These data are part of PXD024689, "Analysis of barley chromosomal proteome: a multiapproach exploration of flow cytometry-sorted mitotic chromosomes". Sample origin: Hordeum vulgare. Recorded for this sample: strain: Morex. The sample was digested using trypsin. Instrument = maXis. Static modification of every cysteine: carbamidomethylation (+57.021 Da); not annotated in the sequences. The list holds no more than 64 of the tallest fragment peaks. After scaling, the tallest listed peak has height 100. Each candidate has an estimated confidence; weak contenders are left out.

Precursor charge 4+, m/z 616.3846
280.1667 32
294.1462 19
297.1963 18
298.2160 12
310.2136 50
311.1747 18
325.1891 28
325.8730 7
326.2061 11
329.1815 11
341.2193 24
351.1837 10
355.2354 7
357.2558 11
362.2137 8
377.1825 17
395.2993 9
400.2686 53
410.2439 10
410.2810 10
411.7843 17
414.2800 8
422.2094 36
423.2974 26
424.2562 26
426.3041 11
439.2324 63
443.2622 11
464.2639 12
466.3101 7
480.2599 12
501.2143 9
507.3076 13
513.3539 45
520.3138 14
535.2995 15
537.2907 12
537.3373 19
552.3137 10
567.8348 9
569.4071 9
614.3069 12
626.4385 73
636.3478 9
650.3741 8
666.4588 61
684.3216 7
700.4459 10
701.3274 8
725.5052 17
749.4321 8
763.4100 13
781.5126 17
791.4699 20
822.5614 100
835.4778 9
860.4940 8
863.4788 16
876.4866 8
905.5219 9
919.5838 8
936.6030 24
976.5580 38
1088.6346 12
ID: LLAGVTIAHGGVLPNINPVLLPKR
Conf.: 90%
Could also be: none
Modified residues: none; Mass error: +8.0 ppm; Bond coverage: 8 of 23; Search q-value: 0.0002; Order taken from the database: L1-A3, V5-I16, P22-R24
Ions assigned: 400.2686 [y3], 513.3539 [y4], 626.4385 [y5], 725.5052 [y6], 822.5614 [y7], 411.7843 [y7²⁺], 936.6030 [y8], 298.2160 [b3], 355.2354 [b4], 919.5838 [y8-NH3], 537.3373 [b6-H2O], 310.2136 [VLP internal], 311.1747 [NPV internal], 325.1891 [LPN internal], 329.1815 [AGVT internal], 341.2193 [LAGV internal], 423.2974 [PVLL internal], 424.2562 [VLPN internal], 439.2324 [PNIN internal]